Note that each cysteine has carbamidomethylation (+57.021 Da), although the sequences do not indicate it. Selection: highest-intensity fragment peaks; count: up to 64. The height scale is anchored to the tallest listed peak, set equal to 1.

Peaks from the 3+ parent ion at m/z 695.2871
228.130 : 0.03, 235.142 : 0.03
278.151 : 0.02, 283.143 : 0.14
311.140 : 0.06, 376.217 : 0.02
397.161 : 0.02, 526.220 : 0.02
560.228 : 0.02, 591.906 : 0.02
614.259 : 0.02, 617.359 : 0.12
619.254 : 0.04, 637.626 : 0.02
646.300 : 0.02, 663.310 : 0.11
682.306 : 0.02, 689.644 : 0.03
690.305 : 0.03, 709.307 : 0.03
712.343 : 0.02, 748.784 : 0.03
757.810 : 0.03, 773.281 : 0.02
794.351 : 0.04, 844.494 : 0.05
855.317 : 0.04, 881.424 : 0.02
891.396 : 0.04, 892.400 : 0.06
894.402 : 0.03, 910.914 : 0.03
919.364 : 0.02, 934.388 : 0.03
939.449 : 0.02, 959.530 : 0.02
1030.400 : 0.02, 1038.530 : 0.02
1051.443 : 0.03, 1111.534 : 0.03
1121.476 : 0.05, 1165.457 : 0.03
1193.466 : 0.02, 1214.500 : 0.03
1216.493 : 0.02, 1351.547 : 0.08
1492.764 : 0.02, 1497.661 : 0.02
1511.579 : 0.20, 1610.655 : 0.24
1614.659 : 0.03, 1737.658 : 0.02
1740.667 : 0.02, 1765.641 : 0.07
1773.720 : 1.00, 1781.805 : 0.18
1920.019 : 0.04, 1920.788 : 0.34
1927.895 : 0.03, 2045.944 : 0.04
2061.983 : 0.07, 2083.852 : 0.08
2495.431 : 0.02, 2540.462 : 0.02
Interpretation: YFYVCHYCPMGNN(deam)VMK
Certainty: tentative
Alternatives: YFYVCHYCPMGN(deam)NVMK (tentative)
The site of the modification is ambiguous.
Measured neutral mass: 2082.839 Da
Peak annotations, assuming the first:
278.151 y2
283.143 a2
311.140 b2
397.161 internal-VCH
526.220 y9²⁺
560.228 internal-YVCH
591.906 y14³⁺
614.259 internal-PMGNN(deam)V
663.310 y6
794.351 y7
891.396 y8
1051.443 y9
1165.457 a8
1193.466 b8
1214.500 y10
1351.547 y11
1511.579 y12
1610.655 y13
1773.720 y14
1920.788 y15
2083.852 precursor

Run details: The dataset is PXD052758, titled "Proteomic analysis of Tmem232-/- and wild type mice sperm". Species: Mus musculus. The sample: material: sperm from caudal epididymis; time: 8 weeks old; multiplexed genotypes: Tmem232 knockout and wild type. The protease here was trypsin. The spectra were recorded on timsTOF Pro. Note that fragments of known charge are reported as if singly charged.